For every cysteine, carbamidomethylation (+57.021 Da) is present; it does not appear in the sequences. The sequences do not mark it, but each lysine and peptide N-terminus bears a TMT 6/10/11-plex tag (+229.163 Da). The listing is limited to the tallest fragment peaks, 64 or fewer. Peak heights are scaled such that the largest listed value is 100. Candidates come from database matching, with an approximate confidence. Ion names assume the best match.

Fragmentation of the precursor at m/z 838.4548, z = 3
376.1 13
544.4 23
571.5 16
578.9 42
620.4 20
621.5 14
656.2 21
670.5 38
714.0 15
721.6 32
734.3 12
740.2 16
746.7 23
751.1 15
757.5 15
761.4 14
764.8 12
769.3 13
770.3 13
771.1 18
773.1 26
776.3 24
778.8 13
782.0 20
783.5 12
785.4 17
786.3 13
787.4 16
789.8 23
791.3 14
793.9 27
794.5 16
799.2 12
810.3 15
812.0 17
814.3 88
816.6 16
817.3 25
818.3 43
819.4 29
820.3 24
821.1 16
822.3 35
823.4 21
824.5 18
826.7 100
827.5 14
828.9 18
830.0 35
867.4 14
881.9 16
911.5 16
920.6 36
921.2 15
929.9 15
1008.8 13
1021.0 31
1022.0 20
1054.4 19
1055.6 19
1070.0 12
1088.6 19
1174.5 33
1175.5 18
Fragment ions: y1 = 376.1 | b10-H2O 2+ = 578.9 | y3 = 656.2 | y10 2+ = 670.5 | y11 2+ = 714.0 | y4 = 769.3 | b6 = 776.3 | b14 2+ = 778.8 | b15 2+ = 822.3 | b17-H2O 2+ = 920.6 | b19-H3PO4 2+ = 1021.0 | y7 = 1054.4 | b10 = 1174.5 | b10 isotope = 1175.5
Hits: {"TATVSSPLTSPTSPSTLS(ph)LK": "moderate, 65%", "TATVSSPLTSPTS(ph)PSTLSLK": "very weak, 15%", "TATVSSPLTSPTSPST(ph)LSLK": "very weak, 5%", "TATVSSPLTSPTSPS(ph)TLSLK": "very weak, 5%"}
The site of the modification is ambiguous.
Protein match: Bridging integrator 2 (BIN2, Q9UBW5)

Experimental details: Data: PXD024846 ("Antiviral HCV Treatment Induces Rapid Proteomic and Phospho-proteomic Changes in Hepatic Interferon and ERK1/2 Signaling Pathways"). The sample derives from Homo sapiens. The sample: material: liver biopsy; clinical group: chronic hepatitis C virus infection; treatment: before and after direct-acting antiviral therapy mixed in TMT plex. Spectra from Orbitrap Fusion. Fragment tolerance: 0.5 m/z.